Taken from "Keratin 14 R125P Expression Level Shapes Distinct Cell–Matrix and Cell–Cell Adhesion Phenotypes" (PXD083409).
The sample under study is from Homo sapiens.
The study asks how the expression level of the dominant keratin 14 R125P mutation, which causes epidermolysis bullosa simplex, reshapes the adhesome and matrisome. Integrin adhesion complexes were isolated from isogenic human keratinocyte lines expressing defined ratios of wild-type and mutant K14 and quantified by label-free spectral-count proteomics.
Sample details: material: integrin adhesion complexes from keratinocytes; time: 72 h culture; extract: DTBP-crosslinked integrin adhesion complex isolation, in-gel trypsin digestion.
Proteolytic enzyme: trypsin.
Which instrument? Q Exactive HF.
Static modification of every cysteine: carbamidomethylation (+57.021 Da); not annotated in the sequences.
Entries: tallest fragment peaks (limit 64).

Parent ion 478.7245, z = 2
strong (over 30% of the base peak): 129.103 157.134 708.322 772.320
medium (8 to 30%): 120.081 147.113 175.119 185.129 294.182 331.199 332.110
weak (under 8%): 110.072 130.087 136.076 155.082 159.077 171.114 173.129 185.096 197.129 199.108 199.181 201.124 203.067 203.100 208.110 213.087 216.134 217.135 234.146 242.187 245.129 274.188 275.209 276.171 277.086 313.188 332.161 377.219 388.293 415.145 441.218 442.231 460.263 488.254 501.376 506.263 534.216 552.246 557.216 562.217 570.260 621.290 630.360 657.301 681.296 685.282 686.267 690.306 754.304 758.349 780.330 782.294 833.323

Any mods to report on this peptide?
Yes, the peptide has oxidation on M6.

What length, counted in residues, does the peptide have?
It has 8 residues.

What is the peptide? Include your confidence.
- AISDEM[+15.9949]FK, probability 99%

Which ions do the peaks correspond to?
y1 = 147.113 | y2 = 294.182 | y3 = 441.218 | y4 = 570.260 | y5 = 685.282 | y6 = 772.320 | b2 = 185.129 | y1-H2O = 129.103 | y1-NH3 = 130.087 | y2-H2O = 276.171 | y3-CH4SO = 377.219 | y4-CH4SO = 506.263 | y4-H2O = 552.246 | y5-CH4SO = 621.290 | y6-CH4SO = 708.322 | y6-H2O = 754.304 | a2 = 157.134 | internal IS-CO = 173.129 | internal IS = 201.124 | internal SD = 203.067 | internal EM[+15.9949] = 277.086 | internal SDE = 332.110 | F immonium = 120.081

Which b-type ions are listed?
b2.

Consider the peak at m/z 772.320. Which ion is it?
Ion: y6. m/z: 772.320. Corresponds to the last 6 residues (SDEMFK), charge 1+.

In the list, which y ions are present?
y1, y2, y3, y4, y5 and y6.

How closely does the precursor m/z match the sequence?
The error is +2.5 ppm relative to the theoretical m/z of 478.7233.